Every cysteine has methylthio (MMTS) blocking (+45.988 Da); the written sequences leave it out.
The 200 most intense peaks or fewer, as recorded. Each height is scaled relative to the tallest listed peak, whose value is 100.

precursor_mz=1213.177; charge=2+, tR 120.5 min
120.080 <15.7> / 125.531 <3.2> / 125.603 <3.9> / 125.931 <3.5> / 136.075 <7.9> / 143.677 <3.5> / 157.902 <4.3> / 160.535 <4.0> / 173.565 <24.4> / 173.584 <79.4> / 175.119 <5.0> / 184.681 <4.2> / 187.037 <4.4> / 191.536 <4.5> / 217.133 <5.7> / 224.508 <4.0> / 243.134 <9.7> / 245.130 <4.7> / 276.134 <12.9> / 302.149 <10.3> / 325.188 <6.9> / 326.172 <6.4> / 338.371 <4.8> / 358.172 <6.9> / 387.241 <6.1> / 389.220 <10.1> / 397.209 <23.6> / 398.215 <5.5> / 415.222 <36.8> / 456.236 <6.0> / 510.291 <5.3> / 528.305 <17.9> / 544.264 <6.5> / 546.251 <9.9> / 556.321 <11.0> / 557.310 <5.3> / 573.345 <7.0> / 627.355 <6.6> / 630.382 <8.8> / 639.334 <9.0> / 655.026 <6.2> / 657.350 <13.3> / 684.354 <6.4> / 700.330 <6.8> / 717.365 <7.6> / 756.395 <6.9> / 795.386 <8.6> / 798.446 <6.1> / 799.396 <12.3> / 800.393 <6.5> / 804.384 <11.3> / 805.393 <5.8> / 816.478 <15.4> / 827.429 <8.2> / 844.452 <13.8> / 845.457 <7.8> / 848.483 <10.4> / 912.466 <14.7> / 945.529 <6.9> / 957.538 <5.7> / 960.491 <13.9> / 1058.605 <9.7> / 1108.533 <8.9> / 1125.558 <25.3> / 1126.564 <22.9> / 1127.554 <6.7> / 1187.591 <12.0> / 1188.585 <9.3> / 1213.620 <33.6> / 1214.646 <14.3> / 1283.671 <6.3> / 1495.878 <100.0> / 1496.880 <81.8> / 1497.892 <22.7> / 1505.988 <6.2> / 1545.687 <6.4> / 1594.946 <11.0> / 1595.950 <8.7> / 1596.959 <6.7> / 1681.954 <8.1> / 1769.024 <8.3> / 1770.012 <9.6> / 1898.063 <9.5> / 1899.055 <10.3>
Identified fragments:
- 243.134: b2
- 325.188: int. PVQ
- 326.172: b3-H2O
- 397.209: b4-H2O
- 398.215: b4-H2O isotope
- 415.222: b4
- 510.291: b5-H2O
- 528.305: b5
- 630.382: y5
- 639.334: b6-H2O
- 657.350: b6
- 816.478: y7
- 912.466: b9-H2O
- 945.529: y8
- 1058.605: y9
- 1495.878: y13
- 1496.880: y13 isotope
- 1497.892: y13 2nd isotope
- 1594.946: y14
- 1595.950: y14 isotope
- 1596.959: y14 2nd isotope
- 1681.954: y15
- 1769.024: y16
- 1770.012: y16 isotope
- 1898.063: y17
- 1899.055: y17 isotope
Proposed sequence: EITAIESSVPVQLLESVLQELK - 0.99
Modified residues: none
Monoisotopic mass: 2424.3363 Da
Share of listed intensity explained: 44%
Backbone bonds with an ion: 11 of 21
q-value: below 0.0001
From protein: Nuclear pore complex protein Nup155 (Nup155, Q99P88)
Protein's organism: Mus musculus
Neutral mass: 2424.339 Da
Order not shown by the fragments: E1-I2, T3-A4, P10-L13, S16-V17, L18-K22

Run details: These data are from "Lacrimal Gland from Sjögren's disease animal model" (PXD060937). The sample was obtained from Mus musculus. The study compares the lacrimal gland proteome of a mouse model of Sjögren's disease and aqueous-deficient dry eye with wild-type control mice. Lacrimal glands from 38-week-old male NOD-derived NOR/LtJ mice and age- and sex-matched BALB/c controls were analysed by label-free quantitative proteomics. Conditions of this sample: material: lacrimal gland; strain: NOR/LtJ (NOD-derived); health: Sjögren's disease model (dry eye); time: 38 weeks of age; extract: urea lysate, S-Trap tryptic digest. The digestion used trypsin. How were the spectra acquired? On Orbitrap Fusion ETD, using HCD.